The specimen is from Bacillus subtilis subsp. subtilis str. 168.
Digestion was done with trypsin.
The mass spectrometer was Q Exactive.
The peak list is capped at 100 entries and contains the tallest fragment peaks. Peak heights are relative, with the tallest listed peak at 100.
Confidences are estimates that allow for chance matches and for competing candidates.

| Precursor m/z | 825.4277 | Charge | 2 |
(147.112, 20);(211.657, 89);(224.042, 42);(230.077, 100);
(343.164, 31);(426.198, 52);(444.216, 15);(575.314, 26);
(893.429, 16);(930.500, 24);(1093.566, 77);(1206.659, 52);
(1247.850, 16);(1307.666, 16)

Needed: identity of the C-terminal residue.
K, lysine.

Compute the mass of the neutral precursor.
Result 1648.841 Da; calc: (m/z − 1.00728) × 2.

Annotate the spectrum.
y1 +K at 147.11 | y5 at 575.31 | y9 at 930.50 | y10 +Y at 1093.57 | y11 +L at 1206.66 | b2 +DN at 230.08 | b3 +L at 343.16 | b4 +T at 444.22 | b4-H2O at 426.20

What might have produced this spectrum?
DNLTLYANAVNKADK
Confidence: very strong, 99%
Alternative assignments: none found